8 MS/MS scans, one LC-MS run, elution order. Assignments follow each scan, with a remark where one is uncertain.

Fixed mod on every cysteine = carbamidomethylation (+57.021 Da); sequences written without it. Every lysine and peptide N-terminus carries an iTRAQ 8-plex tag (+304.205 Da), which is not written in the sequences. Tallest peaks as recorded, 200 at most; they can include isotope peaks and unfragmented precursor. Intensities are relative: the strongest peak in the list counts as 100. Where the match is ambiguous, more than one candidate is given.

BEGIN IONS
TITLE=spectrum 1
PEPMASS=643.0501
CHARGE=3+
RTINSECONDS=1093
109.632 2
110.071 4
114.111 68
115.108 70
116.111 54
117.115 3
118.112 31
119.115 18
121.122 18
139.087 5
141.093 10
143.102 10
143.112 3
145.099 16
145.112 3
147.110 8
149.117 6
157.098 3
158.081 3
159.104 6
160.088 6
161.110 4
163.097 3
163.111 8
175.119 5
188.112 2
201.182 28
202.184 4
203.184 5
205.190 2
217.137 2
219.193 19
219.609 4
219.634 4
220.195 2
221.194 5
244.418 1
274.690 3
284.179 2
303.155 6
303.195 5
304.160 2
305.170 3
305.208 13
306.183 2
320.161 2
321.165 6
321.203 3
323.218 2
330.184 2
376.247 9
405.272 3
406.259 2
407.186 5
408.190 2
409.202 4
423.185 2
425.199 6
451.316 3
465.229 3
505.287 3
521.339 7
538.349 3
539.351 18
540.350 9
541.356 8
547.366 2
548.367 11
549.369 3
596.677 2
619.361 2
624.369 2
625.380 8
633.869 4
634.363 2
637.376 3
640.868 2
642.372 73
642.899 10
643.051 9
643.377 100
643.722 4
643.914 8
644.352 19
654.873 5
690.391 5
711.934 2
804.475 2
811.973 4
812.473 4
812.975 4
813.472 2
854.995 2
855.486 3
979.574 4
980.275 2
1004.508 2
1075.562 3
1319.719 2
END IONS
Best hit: AEGKENAAPK
Conf.: 0.80
Peak annotations:
| m/z | ion |
|---|---|
| 451.32 | y1 |
| 548.37 | y2 |
| 274.69 | y2^2+ |
| 804.48 | y5 |
| 711.93 | y8^2+ |
| 376.25 | b1 |
| 505.29 | b2 |
| 619.36 | b6^2+ |
| 654.87 | b7^2+ |
| 690.39 | b8^2+ |
| 637.38 | parent-NH3^3+ |
| 643.05 | parent^3+ |
| 114.11 | reporter |
| 115.11 | reporter |
| 116.11 | reporter |
| 117.12 | reporter |
| 118.11 | reporter |
| 119.12 | reporter |
| 121.12 | reporter |
| 549.37 | y2 iso1 |

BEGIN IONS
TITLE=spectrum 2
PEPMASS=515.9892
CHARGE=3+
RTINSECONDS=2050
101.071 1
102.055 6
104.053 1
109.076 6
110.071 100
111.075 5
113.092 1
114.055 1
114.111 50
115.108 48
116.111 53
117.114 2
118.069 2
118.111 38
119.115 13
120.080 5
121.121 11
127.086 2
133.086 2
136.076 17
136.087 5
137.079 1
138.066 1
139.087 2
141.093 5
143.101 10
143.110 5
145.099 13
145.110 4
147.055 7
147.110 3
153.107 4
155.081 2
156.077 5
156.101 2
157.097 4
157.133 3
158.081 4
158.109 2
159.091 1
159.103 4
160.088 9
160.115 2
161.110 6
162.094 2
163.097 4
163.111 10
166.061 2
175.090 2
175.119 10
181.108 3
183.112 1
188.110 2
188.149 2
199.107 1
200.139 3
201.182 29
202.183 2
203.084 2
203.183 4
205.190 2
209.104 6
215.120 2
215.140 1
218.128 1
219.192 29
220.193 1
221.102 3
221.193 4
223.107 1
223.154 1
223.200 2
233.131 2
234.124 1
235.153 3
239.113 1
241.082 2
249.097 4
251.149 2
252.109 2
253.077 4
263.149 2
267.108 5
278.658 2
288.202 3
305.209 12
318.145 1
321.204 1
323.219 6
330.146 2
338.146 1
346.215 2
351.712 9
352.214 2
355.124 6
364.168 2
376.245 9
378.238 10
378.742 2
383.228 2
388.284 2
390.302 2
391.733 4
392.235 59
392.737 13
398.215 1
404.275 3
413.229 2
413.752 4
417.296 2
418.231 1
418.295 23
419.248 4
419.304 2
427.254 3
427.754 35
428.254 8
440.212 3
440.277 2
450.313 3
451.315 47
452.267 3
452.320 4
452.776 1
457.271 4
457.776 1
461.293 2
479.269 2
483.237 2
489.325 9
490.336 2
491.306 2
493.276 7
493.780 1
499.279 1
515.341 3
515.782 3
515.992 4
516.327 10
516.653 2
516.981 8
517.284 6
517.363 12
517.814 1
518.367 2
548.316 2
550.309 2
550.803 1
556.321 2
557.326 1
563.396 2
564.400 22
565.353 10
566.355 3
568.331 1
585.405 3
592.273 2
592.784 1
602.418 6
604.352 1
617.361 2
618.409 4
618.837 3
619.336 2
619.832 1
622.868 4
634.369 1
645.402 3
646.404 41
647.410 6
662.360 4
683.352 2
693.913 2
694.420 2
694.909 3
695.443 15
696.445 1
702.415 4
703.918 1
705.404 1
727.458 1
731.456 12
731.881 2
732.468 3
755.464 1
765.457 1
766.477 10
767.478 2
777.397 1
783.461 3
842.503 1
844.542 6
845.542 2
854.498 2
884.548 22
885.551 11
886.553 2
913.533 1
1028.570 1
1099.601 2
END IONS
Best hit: ALLELHNK
Conf.: 0.85
Calculated mass: 1544.9500 Da | Precursor mass error: -2.7 ppm | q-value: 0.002
Peak annotations:
| m/z | ion |
|---|---|
| 451.32 | y1 |
| 565.35 | y2 |
| 702.42 | y3 |
| 351.71 | y3^2+ |
| 376.25 | b1 |
| 489.33 | b2 |
| 602.42 | b3 |
| 731.46 | b4 |
| 844.54 | b5 |
| 491.31 | b6^2+ |
| 548.32 | b7^2+ |
| 493.28 | internal LELH |
| 102.06 | immonium E |
| 110.07 | immonium H |
| 305.21 | cleaved tag |
| 114.11 | reporter |
| 115.11 | reporter |
| 116.11 | reporter |
| 117.11 | reporter |
| 118.11 | reporter |
| 119.12 | reporter |
| 121.12 | reporter |
| 111.08 | immonium H iso1 |
| 352.21 | y3^2+ iso1 |
| 452.32 | y1 iso1 |
| 566.36 | y2 iso1 |
| 845.54 | b5 iso1 |
Probably mixed in: LVEHAMIK, charge 3, m/z 516.98; its peaks: b2 517.36, y2 564.40, b3 646.40, y4 766.48, b4 783.46, b5 854.50

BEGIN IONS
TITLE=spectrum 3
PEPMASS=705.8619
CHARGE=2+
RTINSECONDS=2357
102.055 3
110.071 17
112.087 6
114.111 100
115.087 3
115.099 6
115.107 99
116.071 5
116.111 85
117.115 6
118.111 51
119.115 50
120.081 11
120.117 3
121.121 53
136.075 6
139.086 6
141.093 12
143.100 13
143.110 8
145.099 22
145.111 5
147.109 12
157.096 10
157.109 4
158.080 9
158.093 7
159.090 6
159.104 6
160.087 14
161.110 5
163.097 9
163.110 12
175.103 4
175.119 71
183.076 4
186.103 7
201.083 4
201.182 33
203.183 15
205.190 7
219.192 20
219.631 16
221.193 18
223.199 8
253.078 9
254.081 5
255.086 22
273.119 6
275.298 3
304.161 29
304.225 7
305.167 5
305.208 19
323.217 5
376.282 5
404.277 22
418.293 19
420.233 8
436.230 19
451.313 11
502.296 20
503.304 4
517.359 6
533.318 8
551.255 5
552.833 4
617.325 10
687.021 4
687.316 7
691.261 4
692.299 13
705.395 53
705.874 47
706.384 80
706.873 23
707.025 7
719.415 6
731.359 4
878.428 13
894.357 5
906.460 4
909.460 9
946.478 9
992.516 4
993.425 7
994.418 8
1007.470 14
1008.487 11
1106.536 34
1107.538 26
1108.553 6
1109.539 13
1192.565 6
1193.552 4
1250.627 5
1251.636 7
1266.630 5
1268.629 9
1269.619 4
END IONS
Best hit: IVSDWSDER
Conf.: 0.75
Peak annotations:
| m/z | ion |
|---|---|
| 175.12 | y1 |
| 304.16 | y2 |
| 692.30 | y5 |
| 894.36 | y7 |
| 993.43 | y8 |
| 418.29 | b1 |
| 517.36 | b2 |
| 719.42 | b4 |
| 157.11 | y1-H2O |
| 158.09 | y1-NH3 |
| 102.06 | immonium E |
| 112.09 | immonium R-NH3 |
| 159.09 | immonium W |
| 114.11 | reporter |
| 115.11 | reporter |
| 116.11 | reporter |
| 117.12 | reporter |
| 118.11 | reporter |
| 119.12 | reporter |
| 120.12 | reporter |
| 121.12 | reporter |
| 305.17 | y2 iso1 |

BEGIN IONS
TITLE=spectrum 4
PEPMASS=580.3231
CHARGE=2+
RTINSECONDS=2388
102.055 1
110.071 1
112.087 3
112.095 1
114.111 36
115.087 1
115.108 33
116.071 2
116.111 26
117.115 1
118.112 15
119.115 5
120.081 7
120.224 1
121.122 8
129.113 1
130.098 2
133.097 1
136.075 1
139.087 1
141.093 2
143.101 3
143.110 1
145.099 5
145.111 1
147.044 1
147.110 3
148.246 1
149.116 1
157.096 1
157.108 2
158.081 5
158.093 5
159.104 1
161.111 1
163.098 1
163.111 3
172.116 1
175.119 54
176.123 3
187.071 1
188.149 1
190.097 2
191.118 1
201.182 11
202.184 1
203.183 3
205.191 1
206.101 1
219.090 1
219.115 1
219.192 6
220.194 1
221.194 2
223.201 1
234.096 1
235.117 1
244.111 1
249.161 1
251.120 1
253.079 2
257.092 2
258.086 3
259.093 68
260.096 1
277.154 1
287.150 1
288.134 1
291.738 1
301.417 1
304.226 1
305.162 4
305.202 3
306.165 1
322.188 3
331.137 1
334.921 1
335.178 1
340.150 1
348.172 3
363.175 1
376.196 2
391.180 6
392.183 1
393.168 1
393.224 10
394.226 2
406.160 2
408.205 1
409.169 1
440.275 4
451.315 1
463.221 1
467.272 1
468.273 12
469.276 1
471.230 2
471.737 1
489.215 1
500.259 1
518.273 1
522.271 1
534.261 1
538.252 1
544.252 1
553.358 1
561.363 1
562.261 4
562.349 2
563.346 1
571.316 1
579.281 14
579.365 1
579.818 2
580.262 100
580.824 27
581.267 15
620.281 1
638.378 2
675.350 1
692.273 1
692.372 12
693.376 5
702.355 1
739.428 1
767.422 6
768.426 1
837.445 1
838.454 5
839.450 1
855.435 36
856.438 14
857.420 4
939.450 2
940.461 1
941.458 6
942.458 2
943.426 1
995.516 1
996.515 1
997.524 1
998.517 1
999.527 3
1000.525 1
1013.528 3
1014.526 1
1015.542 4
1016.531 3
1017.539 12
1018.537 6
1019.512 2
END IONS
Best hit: YLGEAFR
Conf.: 0.60
Peak annotations:
| m/z | ion |
|---|---|
| 175.12 | y1 |
| 322.19 | y2 |
| 393.22 | y3 |
| 522.27 | y4 |
| 692.37 | y6 |
| 468.27 | b1 |
| 638.38 | b3 |
| 767.42 | b4 |
| 838.45 | b5 |
| 157.11 | y1-H2O |
| 158.09 | y1-NH3 |
| 305.16 | y2-NH3 |
| 376.20 | y3-NH3 |
| 562.26 | y5-NH3 |
| 675.35 | y6-NH3 |
| 440.28 | a1 |
| 553.36 | a2 |
| 739.43 | a4 |
| 571.32 | parent-H2O^2+ |
| 102.06 | immonium E |
| 112.09 | immonium R-NH3 |
| 129.11 | immonium R |
| 136.08 | immonium Y |
| 114.11 | reporter |
| 115.11 | reporter |
| 116.11 | reporter |
| 117.12 | reporter |
| 118.11 | reporter |
| 119.12 | reporter |
| 121.12 | reporter |
| 176.12 | y1 iso1 |
| 306.17 | y2-NH3 iso1 |
| 394.23 | y3 iso1 |
| 469.28 | b1 iso1 |
| 693.38 | y6 iso1 |
| 768.43 | b4 iso1 |
| 839.45 | b5 iso1 |

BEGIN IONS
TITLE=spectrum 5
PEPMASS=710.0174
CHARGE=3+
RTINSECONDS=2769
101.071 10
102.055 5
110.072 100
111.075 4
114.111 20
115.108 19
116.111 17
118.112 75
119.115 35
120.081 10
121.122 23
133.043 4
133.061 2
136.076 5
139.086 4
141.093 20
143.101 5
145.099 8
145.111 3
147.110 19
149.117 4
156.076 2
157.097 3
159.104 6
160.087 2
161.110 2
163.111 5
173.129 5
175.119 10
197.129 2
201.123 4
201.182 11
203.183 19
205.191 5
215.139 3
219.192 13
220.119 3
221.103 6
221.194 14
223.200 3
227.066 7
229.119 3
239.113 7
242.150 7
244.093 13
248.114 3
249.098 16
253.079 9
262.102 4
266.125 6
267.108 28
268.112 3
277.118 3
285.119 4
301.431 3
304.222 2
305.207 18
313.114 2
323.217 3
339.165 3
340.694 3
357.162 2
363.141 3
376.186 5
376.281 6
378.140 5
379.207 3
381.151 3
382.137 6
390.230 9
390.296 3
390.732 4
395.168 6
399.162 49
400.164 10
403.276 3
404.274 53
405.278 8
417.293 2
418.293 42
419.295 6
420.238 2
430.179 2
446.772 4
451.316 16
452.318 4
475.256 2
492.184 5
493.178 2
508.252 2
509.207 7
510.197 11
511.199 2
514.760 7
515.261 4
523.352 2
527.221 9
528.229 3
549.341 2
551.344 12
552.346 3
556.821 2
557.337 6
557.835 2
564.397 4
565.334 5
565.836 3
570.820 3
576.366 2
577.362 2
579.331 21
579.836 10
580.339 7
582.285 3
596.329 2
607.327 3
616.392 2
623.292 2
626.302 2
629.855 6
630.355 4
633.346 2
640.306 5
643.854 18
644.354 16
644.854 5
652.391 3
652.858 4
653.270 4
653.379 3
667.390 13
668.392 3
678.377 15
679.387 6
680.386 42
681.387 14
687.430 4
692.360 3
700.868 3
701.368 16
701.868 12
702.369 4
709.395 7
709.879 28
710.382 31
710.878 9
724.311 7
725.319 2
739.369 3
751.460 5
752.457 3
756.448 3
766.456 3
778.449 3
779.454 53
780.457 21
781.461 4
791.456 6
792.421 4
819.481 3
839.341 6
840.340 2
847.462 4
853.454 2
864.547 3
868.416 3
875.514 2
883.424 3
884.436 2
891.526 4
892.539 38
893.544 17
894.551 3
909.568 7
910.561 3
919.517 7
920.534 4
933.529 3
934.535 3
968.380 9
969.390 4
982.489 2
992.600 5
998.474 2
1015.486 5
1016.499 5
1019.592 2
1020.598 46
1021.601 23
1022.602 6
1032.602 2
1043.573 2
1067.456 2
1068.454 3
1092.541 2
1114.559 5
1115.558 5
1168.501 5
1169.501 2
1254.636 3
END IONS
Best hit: IPTACITVEDASMMER
Conf.: 0.75
Peak annotations:
| m/z | ion |
|---|---|
| 175.12 | y1 |
| 653.27 | y5 |
| 724.31 | y6 |
| 839.34 | y7 |
| 968.38 | y8 |
| 1067.46 | y9 |
| 1168.50 | y10 |
| 418.29 | b1 |
| 616.39 | b3 |
| 687.43 | b4 |
| 847.46 | b5 |
| 1043.57 | b7-H2O |
| 390.30 | a1 |
| 102.06 | immonium E |
| 133.04 | immonium C(cam) |
| 114.11 | reporter |
| 115.11 | reporter |
| 116.11 | reporter |
| 118.11 | reporter |
| 119.12 | reporter |
| 121.12 | reporter |
| 419.30 | b1 iso1 |
| 725.32 | y6 iso1 |
| 840.34 | y7 iso1 |
| 969.39 | y8 iso1 |
| 1068.45 | y9 iso1 |
| 1169.50 | y10 iso1 |

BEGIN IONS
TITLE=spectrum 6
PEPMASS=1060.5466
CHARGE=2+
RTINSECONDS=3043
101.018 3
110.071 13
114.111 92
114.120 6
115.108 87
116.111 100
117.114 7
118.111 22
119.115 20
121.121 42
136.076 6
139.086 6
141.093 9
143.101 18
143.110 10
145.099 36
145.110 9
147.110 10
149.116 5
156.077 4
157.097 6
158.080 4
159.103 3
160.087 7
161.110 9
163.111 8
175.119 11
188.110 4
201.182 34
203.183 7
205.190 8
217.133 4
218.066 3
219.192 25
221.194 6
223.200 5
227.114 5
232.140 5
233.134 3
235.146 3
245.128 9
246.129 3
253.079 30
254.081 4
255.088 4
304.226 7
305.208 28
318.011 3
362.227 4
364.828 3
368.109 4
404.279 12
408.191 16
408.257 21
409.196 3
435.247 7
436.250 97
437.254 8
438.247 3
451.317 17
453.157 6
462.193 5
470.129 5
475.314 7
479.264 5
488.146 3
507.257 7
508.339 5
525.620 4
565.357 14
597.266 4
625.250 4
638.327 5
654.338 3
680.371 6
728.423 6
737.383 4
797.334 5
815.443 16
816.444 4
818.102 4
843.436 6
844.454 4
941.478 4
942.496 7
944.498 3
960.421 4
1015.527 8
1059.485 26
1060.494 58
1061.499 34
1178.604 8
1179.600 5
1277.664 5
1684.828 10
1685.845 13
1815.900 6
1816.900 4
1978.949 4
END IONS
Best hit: MPFYVYAESYGGK
Conf.: 0.99
Calculated mass: 2119.0910 Da | Precursor mass error: -5.8 ppm | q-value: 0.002
Peak annotations:
| m/z | ion |
|---|---|
| 451.32 | y1 |
| 508.34 | y2 |
| 565.36 | y3 |
| 728.42 | y4 |
| 815.44 | y5 |
| 944.50 | y6 |
| 1015.53 | y7 |
| 1178.60 | y8 |
| 1277.66 | y9 |
| 1684.83 | y12 |
| 436.25 | b1 |
| 680.37 | b3 |
| 843.44 | b4 |
| 942.50 | b5 |
| 408.26 | a1 |
| 408.19 | internal PFY |
| 507.26 | internal PFYV |
| 136.08 | immonium Y |
| 114.11 | reporter |
| 114.12 | reporter |
| 115.11 | reporter |
| 116.11 | reporter |
| 117.11 | reporter |
| 118.11 | reporter |
| 119.12 | reporter |
| 121.12 | reporter |
| 409.20 | internal PFY iso1 |
| 437.25 | b1 iso1 |
| 816.44 | y5 iso1 |
| 1179.60 | y8 iso1 |
| 1685.85 | y12 iso1 |

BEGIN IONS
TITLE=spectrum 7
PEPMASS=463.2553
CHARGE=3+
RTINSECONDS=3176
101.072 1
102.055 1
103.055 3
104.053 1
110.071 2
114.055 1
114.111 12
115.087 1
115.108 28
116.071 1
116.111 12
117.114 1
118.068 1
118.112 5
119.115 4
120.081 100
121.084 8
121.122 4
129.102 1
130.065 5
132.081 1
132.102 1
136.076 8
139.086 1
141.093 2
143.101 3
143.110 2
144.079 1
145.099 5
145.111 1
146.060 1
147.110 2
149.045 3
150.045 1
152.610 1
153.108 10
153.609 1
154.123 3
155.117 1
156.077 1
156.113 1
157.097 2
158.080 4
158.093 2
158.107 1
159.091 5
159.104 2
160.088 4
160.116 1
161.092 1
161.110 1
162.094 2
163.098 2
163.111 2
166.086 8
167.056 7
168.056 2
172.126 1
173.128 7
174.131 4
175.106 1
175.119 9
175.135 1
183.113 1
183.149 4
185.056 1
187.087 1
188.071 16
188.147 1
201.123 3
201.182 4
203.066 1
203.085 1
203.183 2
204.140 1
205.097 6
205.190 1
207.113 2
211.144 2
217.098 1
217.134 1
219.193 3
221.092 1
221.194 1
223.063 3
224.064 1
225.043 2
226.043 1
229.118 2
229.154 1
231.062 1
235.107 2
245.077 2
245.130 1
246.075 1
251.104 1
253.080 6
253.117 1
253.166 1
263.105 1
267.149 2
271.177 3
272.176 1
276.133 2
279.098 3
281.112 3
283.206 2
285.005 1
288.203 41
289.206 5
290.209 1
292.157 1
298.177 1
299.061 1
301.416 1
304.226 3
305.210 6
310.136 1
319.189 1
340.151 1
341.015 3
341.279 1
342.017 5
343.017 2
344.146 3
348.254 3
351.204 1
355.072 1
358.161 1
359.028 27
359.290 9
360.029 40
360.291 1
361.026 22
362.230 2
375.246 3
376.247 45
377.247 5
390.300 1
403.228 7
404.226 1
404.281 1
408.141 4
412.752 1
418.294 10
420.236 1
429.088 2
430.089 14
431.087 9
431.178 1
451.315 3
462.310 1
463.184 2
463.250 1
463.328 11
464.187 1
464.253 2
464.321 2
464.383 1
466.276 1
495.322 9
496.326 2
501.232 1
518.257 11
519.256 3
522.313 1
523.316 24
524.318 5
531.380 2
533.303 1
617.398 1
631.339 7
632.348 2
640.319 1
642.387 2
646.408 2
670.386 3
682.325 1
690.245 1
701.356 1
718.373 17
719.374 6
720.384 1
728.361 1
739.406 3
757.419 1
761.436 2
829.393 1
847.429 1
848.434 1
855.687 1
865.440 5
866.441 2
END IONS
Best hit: AFFSLDDLR
Conf.: 0.99
Calculated mass: 1386.7450 Da | Precursor mass error: -0.7 ppm | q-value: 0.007
Peak annotations:
| m/z | ion |
|---|---|
| 175.12 | y1 |
| 288.20 | y2 |
| 403.23 | y3 |
| 518.26 | y4 |
| 631.34 | y5 |
| 718.37 | y6 |
| 865.44 | y7 |
| 376.25 | b1 |
| 523.32 | b2 |
| 670.39 | b3 |
| 757.42 | b4 |
| 158.09 | y1-NH3 |
| 271.18 | y2-NH3 |
| 501.23 | y4-NH3 |
| 847.43 | y7-H2O |
| 739.41 | b4-H2O |
| 348.25 | a1 |
| 495.32 | a2 |
| 642.39 | a3 |
| 344.15 | internal LDD |
| 431.18 | internal SLDD |
| 305.21 | cleaved tag |
| 114.11 | reporter |
| 115.11 | reporter |
| 116.11 | reporter |
| 117.11 | reporter |
| 118.11 | reporter |
| 119.12 | reporter |
| 121.12 | reporter |
| 289.21 | y2 iso1 |
| 290.21 | y2 iso2 |
| 377.25 | b1 iso1 |
| 496.33 | a2 iso1 |
| 519.26 | y4 iso1 |
| 524.32 | b2 iso1 |
| 632.35 | y5 iso1 |
| 719.37 | y6 iso1 |
| 720.38 | y6 iso2 |
| 848.43 | y7-H2O iso1 |
| 866.44 | y7 iso1 |

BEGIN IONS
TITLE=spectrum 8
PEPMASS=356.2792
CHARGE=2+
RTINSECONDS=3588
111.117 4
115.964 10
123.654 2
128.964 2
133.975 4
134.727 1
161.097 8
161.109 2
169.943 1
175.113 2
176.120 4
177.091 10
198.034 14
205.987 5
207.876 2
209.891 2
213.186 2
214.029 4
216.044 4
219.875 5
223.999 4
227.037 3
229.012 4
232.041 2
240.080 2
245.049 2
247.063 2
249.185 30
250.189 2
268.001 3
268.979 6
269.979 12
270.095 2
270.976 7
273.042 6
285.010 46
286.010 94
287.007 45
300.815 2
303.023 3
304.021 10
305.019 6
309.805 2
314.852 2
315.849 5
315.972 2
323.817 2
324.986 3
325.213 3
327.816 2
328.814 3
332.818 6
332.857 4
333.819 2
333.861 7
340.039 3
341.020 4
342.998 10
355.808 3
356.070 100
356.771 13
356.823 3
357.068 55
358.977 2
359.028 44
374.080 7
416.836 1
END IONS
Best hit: unidentified

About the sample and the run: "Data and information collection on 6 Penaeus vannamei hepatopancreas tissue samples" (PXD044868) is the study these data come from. Source species: Penaeus vannamei. Sample conditions: material: hepatopancreas; treatment: white spot syndrome virus infection; time: 12 h post infection. Proteolytic enzyme: trypsin. Instrument used: Q Exactive HF.